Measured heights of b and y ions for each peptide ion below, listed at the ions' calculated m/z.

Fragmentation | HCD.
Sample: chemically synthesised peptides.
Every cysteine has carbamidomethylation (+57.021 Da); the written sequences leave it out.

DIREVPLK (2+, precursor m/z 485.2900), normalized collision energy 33
[147.1128, 96] y1
[229.1183, 3] b2
[257.6346, 2] b4 2+
[260.1969, 9] y2
[307.1689, 13] b5 2+
[355.6952, 34] b6 2+
[357.2496, 32] y3
[371.2345, 3] y6 2+
[385.2194, 5] b3
[427.7766, 100] y7 2+
[456.3181, 4] y4
[514.2620, 20] b4
[613.3304, 90] b5
[710.3832, 4] b6
[741.4617, 1] y6
[823.4672, 39] b7

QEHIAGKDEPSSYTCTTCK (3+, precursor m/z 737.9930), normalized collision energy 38
[147.1128, 29] y1
[258.1085, 7] b2
[307.1435, 100] y2
[395.1674, 74] b3
[408.1911, 64] y3
[508.2514, 9] b4
[509.2388, 46] y4
[579.2885, 19] b5
[602.7523, 16] y10 2+
[636.3100, 14] b6
[669.2695, 59] y5
[770.3171, 86] y6
[852.8638, 6] y15 2+
[933.3805, 47] y7
[1020.4125, 59] y8
[1107.4446, 51] y9
[1204.4973, 63] y10
[1333.5399, 6] y11

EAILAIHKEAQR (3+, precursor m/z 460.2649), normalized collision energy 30
[175.1190, 4] y1
[201.0870, 10] b2
[303.1775, 1] y2
[314.1711, 2] b3
[316.1797, 3] y5 2+
[374.2146, 7] y3
[384.7092, 60] y6 2+
[441.2512, 29] y7 2+
[476.7698, 94] y8 2+
[503.2572, 17] y4
[533.3118, 100] y9 2+
[589.8538, 27] y10 2+
[625.3724, 4] y11 2+
[631.3522, 23] y5
[768.4111, 13] y6
[881.4952, 2] y7
[952.5323, 2] y8

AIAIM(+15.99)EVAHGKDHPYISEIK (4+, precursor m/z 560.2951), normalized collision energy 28
[147.1128, 7] y1
[185.1284, 35] b2
[256.1656, 8] b3
[260.1969, 22] y2
[425.2395, 15] y7 2+
[476.2715, 2] y4
[493.7689, 4] y8 2+
[551.2824, 2] y9 2+
[574.9651, 2] y15 3+
[589.3555, 2] y5
[623.9770, 32] y16 3+
[643.8406, 5] y11 2+
[661.6716, 24] y17 3+
[685.3507, 100] y18 3+
[712.3701, 7] y12 2+
[723.0454, 2] y19 3+
[747.8886, 12] y13 2+
[752.4189, 3] y6
[797.4229, 6] y14 2+
[849.4716, 12] y7
[861.9441, 12] y15 2+
[935.4618, 14] y16 2+